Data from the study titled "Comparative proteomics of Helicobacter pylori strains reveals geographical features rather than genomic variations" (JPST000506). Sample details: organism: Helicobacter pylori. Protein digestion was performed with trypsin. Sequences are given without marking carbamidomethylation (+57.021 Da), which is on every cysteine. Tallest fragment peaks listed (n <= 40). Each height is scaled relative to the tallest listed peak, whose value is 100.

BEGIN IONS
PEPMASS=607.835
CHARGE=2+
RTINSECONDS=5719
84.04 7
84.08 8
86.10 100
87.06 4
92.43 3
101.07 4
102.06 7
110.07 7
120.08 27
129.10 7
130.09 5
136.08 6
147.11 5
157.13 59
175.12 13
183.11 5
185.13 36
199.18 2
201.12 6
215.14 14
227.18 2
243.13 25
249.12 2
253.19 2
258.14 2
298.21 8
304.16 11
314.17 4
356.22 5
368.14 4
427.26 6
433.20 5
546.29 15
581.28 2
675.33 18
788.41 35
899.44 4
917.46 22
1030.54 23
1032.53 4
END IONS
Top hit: AIIELELEER
Reliability: about even
Other contenders: AILELELEER - about even
The sequence fits with Ile and with Leu.
Peak annotations (best match): immonium E-H2O 84.04, immonium L/I 86.10, immonium E 102.06, a_2 157.13, y_1 175.12, b_2 185.13, int II-CO 199.18, int IE-CO 215.14, int II 227.18, int IE 243.13, b_3 298.21, y_2 304.16, int IIE 356.22, b_4 427.26, y_3 433.20, y_4 546.29, y_5 675.33, y_6 788.41, y_7-H2O 899.44, y_7 917.46, y_8 1030.54